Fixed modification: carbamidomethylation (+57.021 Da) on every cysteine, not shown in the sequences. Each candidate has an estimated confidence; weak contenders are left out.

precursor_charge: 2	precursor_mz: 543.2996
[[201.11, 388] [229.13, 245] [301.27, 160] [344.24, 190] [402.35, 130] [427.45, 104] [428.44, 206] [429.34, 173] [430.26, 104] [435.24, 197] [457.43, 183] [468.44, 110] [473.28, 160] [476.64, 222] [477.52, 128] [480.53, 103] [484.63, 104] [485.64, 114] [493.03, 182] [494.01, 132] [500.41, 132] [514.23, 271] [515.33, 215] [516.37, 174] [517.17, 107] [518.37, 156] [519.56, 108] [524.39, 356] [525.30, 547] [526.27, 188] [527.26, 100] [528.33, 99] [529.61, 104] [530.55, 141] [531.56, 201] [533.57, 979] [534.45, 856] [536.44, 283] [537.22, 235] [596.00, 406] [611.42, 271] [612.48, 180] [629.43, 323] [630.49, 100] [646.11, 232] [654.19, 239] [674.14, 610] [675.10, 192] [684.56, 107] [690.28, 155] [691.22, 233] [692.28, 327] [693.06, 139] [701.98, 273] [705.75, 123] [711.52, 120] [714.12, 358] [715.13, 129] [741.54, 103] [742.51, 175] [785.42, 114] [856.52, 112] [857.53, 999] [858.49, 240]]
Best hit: DIDLNLTGPK
How sure: 99%
Other possibilities: none in contention
Modified residues: none; Theoretical neutral mass: 1084.5764 Da; Bond coverage: 5 of 9; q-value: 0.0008; Protein match: Neuroblast differentiation-associated protein AHNAK (AHNAK, Q09666); Residues: 2839-2848; Peptide ends: one end was not made by the enzyme; Stretches of unproven order: D1-I2, N5-L6, G8-K10
Fragment annotation:
201.11: a2
229.13: b2
301.27: y3
344.24: b3
402.35: y4
457.43: b4
629.43: y6
630.49: y6 iso1
684.56: b6
742.51: y7
785.42: b7
857.53: y8
858.49: y8 iso1

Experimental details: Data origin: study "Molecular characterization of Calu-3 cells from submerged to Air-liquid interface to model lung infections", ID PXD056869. Species of origin: Homo sapiens. Conditions of this sample: strain: Calu-3; material: lung epithelial cells. Proteins were cut into peptides with trypsin. Fragmentation: CID; instrument: LTQ Orbitrap Velos. MS2 resolution: low (0.5 m/z tolerance).